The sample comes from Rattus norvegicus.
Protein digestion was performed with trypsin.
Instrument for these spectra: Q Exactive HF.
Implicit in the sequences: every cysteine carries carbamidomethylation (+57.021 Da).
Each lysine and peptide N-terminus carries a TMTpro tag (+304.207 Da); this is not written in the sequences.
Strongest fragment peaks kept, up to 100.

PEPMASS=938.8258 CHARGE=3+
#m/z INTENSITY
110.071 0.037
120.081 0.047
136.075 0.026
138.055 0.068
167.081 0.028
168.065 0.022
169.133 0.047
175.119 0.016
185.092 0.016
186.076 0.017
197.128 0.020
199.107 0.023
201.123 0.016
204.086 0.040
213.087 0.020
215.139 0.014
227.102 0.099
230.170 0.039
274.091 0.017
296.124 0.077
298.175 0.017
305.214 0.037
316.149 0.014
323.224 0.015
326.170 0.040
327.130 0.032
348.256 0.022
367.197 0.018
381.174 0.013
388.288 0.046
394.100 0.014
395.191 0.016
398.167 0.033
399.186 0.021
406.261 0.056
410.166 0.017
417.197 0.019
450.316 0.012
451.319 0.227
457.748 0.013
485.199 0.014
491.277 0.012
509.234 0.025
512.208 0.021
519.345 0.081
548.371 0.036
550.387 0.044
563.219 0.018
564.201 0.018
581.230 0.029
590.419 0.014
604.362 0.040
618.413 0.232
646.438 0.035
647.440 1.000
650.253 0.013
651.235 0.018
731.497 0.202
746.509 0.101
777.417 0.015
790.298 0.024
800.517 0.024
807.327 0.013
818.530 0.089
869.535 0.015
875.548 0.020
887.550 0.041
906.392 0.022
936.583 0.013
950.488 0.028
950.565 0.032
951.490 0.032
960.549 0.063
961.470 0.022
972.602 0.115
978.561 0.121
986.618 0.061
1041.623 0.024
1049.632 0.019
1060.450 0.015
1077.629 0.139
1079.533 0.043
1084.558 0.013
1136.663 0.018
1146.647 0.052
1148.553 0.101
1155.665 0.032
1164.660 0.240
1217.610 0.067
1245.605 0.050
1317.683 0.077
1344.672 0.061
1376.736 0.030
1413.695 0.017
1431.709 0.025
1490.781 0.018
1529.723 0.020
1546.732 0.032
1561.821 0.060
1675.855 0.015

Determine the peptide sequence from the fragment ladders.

The neutral mass calculated from the precursor m/z 938.8258 and charge 3+ is 2813.456 Da.

The y-ion series, read from the C-terminus, with a start of 19.018 (water plus a proton):
y1 451.319: +432.301 = K(+304.21)
y2 550.387: +99.068 = V
y3 647.440: +97.053 = P
y4 746.509: +99.069 = V
y5 875.548: +129.039 = E
y6 972.602: +97.054 = P
Beyond the last y ion, up to the whole peptide (MH+): 1841.86 = a gap that this step does not resolve

With a proton (1.007) as the starting point, the b ladder from the N-terminus reads:
b1 406.261: +405.254 = T with the terminal +304.21
b2 519.345: +113.084 = L/I
b3 618.413: +99.068 = V
b4 731.497: +113.084 = L/I
b5 818.530: +87.033 = S
b6 978.561: +160.031 = C(+57.02)
b7 1077.629: +99.068 = V
b8 1164.660: +87.031 = S
b10 1376.736: +212.076 = a gap that could be D + P
b11 1490.781: +114.045 = N
b12 1561.821: +71.040 = A
b13 1675.855: +114.034 = N

From b 1675.855, y 972.602 and the neutral mass: 167.01 = S(+79.97)

Combined: TLVLSCVS<gap 212.076>NANS(ph)PEVPVK. These steps give only the mass of each gap. L = Leu or Ile.

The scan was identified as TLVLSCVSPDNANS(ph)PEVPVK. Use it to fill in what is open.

- PD: calculated 212.080, observed 212.076
The peptide's calculated mass is 2813.453 Da.

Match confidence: 0.99
Ion assignments: 451.319: y1 | 550.387: y2 | 647.440: y3 | 746.509: y4 | 875.548: y5 | 972.602: y6 | 1148.553: y18++ | 406.261: b1 | 519.345: b2 | 618.413: b3 | 731.497: b4 | 818.530: b5 | 978.561: b6 | 1077.629: b7 | 1164.660: b8 | 1376.736: b10 | 1490.781: b11 | 1561.821: b12 | 1675.855: b13 | 1041.623: y7-H3PO4 | 1155.665: y8-H3PO4 | 800.517: b5-H2O | 960.549: b6-H2O | 1146.647: b8-H2O | 590.419: a3 | 950.565: a6 | 1049.632: a7 | 1136.663: a8 | 167.081: internal SP-H2O | 169.133: internal VP-CO | 185.092: internal SP | 197.128: internal VP | 199.107: internal PE-CO | 201.123: internal LS | 213.087: internal PD | 227.102: internal PE | 326.170: internal PEV | 327.130: internal PDN | 394.100: internal S(ph)PE | 398.167: internal PDNA | 399.186: internal VSPD | 512.208: internal PDNAN | 305.214: intact tag